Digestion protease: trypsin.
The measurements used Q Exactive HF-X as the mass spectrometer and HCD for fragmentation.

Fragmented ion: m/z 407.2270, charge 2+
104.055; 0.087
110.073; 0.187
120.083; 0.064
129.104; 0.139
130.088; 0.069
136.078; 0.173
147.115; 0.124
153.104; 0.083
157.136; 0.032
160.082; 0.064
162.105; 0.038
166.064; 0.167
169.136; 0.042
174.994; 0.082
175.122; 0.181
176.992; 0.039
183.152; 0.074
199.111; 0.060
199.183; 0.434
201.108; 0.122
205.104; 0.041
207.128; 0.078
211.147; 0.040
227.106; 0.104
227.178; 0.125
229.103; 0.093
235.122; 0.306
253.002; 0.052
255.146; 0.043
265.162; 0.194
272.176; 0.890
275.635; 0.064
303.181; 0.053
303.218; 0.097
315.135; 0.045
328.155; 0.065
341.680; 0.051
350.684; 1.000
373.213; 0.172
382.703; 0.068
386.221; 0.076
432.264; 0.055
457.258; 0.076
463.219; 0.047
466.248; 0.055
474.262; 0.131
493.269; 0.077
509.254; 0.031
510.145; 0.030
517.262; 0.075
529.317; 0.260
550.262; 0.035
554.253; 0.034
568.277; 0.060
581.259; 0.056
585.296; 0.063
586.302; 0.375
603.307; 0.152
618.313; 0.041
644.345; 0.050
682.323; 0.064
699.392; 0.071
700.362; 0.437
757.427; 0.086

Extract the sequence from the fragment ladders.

Precursor (2+) at m/z 407.2270: neutral mass 812.439 Da.

Start at 19.018 (water plus a proton) and follow the y series from the C-terminus:
y1 147.115: +128.097 = K
y3 373.213: +226.098 = a gap (could be E + P, in either order)
y4 474.262: +101.049 = T
y5 603.307: +129.045 = E
y6 700.362: +97.055 = P
Step from the final y ion to the whole peptide (MH+): 113.08 = L/I

Putting the steps together: LPET<226.098>K. This is not a full sequence. Read L as L or I.

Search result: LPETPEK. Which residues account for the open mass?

226.098: PE, 226.095 by calculation
The whole peptide comes to 812.428 Da, against 812.439 measured.

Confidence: 98%
Ions assigned:
  129.104 y1-H2O
  130.088 y1-NH3
  147.115 y1
  183.152 a2
  211.147 b2
  328.155 PET internal
  341.680 y6-H2O 2+
  350.684 y6 2+
  373.213 y3
  474.262 y4
  554.253 PETPE internal
  585.296 y5-H2O
  603.307 y5
  700.362 y6